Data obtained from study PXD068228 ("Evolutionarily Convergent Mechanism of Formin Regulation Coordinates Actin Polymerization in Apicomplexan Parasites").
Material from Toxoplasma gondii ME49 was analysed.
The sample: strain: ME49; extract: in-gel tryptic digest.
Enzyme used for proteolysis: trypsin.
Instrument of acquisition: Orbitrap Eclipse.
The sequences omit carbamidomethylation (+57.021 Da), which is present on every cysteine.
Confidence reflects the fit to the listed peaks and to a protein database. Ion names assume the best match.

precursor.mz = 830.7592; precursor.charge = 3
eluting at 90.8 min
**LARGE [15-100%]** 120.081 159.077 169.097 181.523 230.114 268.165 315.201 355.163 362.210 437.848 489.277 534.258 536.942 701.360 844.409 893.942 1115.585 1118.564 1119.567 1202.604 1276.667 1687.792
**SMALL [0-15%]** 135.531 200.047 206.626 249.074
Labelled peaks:
489.277 → y4
701.360 → y6
1115.585 → y10
1202.604 → y11
1687.792 → y16
844.409 → y16²⁺
893.942 → y17²⁺
159.077 → b2
230.114 → b3
355.163 → internal PDAA
362.210 → internal ITF
120.081 → immonium F
Likeliest peptide: SAAITFLVPDAAMSSVEVPDGERK, probability 90%
Mods: none; Theoretical neutral mass: 2489.2472 Da; Error: +3.4 ppm; Explained intensity: 47%; Cleavages seen: 8 of 23; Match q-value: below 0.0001; Taxon: Toxoplasma gondii; Observed mass: 2489.256 Da; Residues the ladder does not order: S1-A2, I4-L7, P9-M13, S15-V18, P19-D20, G21-K24